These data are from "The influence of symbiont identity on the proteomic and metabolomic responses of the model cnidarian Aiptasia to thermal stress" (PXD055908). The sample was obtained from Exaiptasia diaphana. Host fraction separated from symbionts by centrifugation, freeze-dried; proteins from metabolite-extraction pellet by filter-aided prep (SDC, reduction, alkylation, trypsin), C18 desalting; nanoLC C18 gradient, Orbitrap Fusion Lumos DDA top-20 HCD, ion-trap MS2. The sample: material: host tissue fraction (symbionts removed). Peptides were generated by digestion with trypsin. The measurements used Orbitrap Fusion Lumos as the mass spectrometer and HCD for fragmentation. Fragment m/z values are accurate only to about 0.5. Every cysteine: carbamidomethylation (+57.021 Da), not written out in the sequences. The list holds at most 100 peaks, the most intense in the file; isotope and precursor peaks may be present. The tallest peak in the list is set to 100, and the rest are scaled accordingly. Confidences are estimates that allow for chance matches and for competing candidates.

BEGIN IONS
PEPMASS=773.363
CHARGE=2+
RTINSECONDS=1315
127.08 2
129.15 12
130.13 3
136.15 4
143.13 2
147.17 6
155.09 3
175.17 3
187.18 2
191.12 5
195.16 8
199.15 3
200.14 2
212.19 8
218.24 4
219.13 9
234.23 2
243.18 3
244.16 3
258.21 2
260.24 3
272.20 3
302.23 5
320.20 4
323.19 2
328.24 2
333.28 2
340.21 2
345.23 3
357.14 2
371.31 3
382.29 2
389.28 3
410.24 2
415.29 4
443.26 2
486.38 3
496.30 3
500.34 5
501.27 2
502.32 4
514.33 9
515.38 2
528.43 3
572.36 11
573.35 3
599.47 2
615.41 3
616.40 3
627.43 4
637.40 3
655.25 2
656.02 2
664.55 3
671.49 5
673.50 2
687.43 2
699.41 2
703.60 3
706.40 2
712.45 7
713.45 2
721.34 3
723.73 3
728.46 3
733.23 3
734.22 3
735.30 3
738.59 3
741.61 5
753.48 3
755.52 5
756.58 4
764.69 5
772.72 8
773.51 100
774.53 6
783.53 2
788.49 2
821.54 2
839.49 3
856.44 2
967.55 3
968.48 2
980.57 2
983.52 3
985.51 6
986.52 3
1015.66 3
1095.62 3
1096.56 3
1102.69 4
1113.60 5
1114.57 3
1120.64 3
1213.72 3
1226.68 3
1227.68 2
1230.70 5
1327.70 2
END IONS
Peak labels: y(1) +K 147.17; y(2) +S 234.23; y(4) +HE 500.34; y(5) +D 615.41; y(6) +L 728.46; y(7) +Q 856.44; y(8) +E 985.51; y(9) +Q 1113.60; y(10) +L 1226.68; y(11) +T 1327.70; y(11)^2 664.55; b(2) +M(+15.99)A 219.13; b(3) +T 320.20; y(1)-H2O 129.15; y(3)-H2O 345.23; y(7)-NH3 839.49; y(8)-H2O 967.55; y(9)-NH3 1096.56; b(3)-H2O 302.23; b(4)-H2O 415.29; a(2) 191.12; precursor-H2O^2 764.69; y(8)+i 986.52; y(9)+i 1114.57; y(10)+i 1227.68
Possible sequences:
1) M(+15.99)ATLQEQLDHESK | confident, 99%
Calculated monoisotopic mass: 1544.7141 Da; Bond coverage: 10 of 12; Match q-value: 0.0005; Measured neutral mass: 1544.711 Da